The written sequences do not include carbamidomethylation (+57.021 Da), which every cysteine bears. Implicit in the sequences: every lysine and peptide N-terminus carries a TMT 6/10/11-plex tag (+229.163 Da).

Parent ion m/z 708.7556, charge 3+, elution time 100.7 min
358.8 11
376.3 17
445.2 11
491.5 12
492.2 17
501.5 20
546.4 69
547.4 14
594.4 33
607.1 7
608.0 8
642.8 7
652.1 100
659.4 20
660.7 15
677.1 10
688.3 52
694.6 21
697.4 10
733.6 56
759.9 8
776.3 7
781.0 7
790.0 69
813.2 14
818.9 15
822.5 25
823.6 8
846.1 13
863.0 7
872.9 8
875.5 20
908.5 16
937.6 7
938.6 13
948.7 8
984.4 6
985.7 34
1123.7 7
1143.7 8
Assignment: KETALGEDYLGIK [99%]
Mods: only the fixed ones; Elemental formula: C88[13C]12H165N18[15N]3O28; Theoretical neutral mass: 2123.2447 Da; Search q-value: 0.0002; From protein: Splicing factor YJU2 (PAPYR_2087, A0ABQ8UQS9); Protein's organism: Paratrimastix pyriformis
Identified fragments: 358.8 = b2(2+), 376.3 = y1, 445.2 = b4(2+), 501.5 = b5(2+), 546.4 = y3, 547.4 = y3 M+1, 594.4 = b7(2+), 642.8 = b8-H2O(2+), 652.1 = b8(2+), 659.4 = y4, 688.3 = a2, 733.6 = b9(2+), 781.0 = b10-H2O(2+), 790.0 = b10(2+), 818.9 = b11(2+), 822.5 = y5, 823.6 = y5 M+1, 875.5 = b12(2+), 937.6 = y6, 1123.7 = y8

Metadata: The sample was taken from Paratrimastix pyriformis. Sample conditions: material: cells; tmt channels: differential centrifugation subcellular fractions (LOPIT). Proteolytic enzyme: trypsin. Fragmentation: CID; instrument: Orbitrap Fusion. Fragment masses are of low resolution, good to about 0.5 m/z.